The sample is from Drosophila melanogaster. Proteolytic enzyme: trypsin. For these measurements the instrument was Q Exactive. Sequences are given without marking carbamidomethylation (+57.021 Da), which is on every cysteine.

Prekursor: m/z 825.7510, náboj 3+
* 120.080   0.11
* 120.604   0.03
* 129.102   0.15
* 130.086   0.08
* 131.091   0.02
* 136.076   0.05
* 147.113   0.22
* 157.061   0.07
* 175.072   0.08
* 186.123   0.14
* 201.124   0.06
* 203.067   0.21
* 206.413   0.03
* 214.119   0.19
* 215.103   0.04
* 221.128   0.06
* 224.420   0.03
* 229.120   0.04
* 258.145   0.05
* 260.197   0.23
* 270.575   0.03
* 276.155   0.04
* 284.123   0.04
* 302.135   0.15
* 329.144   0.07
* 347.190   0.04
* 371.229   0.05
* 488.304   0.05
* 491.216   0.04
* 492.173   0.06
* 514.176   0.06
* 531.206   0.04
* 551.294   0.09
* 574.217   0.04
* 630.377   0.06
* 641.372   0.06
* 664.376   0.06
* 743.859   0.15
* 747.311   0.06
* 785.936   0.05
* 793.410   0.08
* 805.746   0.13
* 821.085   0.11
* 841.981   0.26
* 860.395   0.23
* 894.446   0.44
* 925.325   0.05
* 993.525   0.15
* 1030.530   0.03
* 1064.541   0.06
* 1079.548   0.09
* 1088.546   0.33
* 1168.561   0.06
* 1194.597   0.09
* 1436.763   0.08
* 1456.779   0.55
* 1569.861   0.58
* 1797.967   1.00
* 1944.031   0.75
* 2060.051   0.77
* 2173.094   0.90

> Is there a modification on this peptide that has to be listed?
Modifications to report: none.

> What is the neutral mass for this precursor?
Subtract 1.00728 from the m/z and multiply the result by 3: 2474.231 Da.

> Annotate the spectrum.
{"147.113": "y1+", "260.197": "y2+", "488.304": "y4+", "630.377": "y6+", "551.294": "y10++", "1456.779": "y13+", "1569.861": "y14+", "841.981": "y15++", "1797.967": "y16+", "2060.051": "y18+", "1030.530": "y18++", "1194.597": "y21++", "203.067": "b2+", "302.135": "b3+", "531.206": "b5+", "129.102": "y1-H2O+", "130.086": "y1-NH3+", "371.229": "y3-H2O+", "284.123": "b3-H2O+", "514.176": "b5-NH3+", "175.072": "a2+", "186.123": "int(VN-CO)", "201.124": "int(DI-CO)", "214.119": "int(VN)", "215.103": "int(DV)", "229.120": "int(DI)", "329.144": "int(DVN)", "491.216": "int(DFDI)", "492.173": "int(NDFD)", "120.080": "F immonium", "131.091": "y1-NH3+ isotope"}

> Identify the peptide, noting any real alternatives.
1. SDVNDFDIIQQVAERDAAVEIK 0.99

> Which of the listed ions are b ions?
b2, b3 and b5.